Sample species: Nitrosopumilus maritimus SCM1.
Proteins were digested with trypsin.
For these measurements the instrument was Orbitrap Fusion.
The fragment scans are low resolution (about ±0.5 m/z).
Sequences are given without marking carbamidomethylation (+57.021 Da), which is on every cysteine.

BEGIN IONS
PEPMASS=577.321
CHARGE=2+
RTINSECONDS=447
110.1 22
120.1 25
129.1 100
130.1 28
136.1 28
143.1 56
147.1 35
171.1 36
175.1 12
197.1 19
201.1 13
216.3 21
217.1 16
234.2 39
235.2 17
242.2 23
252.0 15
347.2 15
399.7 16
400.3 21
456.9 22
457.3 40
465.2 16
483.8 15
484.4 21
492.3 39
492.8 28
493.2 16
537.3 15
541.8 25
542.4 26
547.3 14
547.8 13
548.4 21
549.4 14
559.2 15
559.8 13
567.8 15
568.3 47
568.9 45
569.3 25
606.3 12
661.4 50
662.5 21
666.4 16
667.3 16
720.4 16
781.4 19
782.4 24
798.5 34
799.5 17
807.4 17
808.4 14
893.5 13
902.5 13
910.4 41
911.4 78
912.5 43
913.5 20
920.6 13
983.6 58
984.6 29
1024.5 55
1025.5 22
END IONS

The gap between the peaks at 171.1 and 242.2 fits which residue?
With a residue mass of 71.0, alanine (A) matches the gap of 71.1.

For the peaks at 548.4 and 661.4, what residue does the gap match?
It works out to 113.0, which fits leucine or isoleucine (L/I) (residue mass 113.1).

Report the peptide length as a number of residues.
11 residues long.

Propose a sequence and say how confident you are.
AVANHLNSLSK 99%

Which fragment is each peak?
m/z 147.1: y1
m/z 234.2: y2
m/z 347.2: y3
m/z 548.4: y5
m/z 661.4: y6
m/z 798.5: y7
m/z 399.7: y7^2+
m/z 912.5: y8
m/z 456.9: y8^2+
m/z 983.6: y9
m/z 492.3: y9^2+
m/z 171.1: b2
m/z 242.2: b3
m/z 606.3: b6
m/z 720.4: b7
m/z 807.4: b8
m/z 920.6: b9
m/z 129.1: y1-18
m/z 781.4: y7-17
m/z 902.5: b9-18
m/z 143.1: a2
m/z 568.3: parent-18^2+
m/z 110.1: imm H
m/z 662.5: y6 iso1
m/z 799.5: y7 iso1
m/z 913.5: y8 iso1
m/z 984.6: y9 iso1

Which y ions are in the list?
y1, y2, y3, y5, y6, y7, y8 and y9.